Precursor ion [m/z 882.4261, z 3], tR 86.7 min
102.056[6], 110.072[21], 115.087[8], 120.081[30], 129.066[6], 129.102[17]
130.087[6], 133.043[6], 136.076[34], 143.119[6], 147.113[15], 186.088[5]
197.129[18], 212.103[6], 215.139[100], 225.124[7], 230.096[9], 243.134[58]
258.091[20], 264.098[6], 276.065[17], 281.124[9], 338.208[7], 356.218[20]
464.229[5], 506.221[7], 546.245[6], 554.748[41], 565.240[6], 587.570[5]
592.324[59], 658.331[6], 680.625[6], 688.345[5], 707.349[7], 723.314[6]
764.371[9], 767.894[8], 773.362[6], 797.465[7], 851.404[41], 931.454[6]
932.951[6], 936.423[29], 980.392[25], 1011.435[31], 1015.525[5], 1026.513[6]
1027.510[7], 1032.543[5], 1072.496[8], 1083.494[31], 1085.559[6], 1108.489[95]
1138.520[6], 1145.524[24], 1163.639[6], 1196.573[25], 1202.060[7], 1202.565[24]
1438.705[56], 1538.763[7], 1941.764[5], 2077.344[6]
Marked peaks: y1 +K at 147.11 | y5 at 592.32 | y6 +D at 707.35 | y7 +G at 764.37 | y8 +S at 851.40 | y9 +C[+57.0215] at 1011.44 | y9^2 at 506.22 | y10 +P at 1108.49 | y10^2 at 554.75 | y16^2 at 932.95 | y19^2 +FYD at 1145.52 | y20^2 +L at 1202.06 | b2 +EI at 243.13 | b3 +L at 356.22 | b9 at 1163.64 | b11 +C[+57.0215]D at 1438.71 | y1-H2O at 129.10 | y1-NH3 at 130.09 | b2-H2O at 225.12 | b3-H2O at 338.21 | b8-H2O at 1032.54 | a1 at 102.06 | a2 at 215.14 | internal VP at 197.13 | internal PC[+57.0215]-CO at 230.10 | internal PC[+57.0215] at 258.09 | internal C[+57.0215]D at 276.07 | immonium F at 120.08 | immonium C(cam) at 133.04 | immonium Y at 136.08
Putative IDs: {"EILFYDRILC[+57.0215]DVPC[+57.0215]SGDGTMRK": "secure"}
Molecular formula: C113H181N31O36S3 | Monoisotopic mass: 2644.2448 Da | Precursor error: +4.4 ppm | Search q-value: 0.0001 | Species: Mus musculus | Residues whose order the peaks leave open: E1-I2, F4-D6, R7-L9, C10-D11, G18-R21

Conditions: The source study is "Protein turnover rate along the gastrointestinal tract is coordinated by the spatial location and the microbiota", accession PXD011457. Organism of origin: Mus musculus. The sample: fraction: SAX fraction pH 3. The sample was digested using trypsin. For these spectra the fragmentation method was HCD.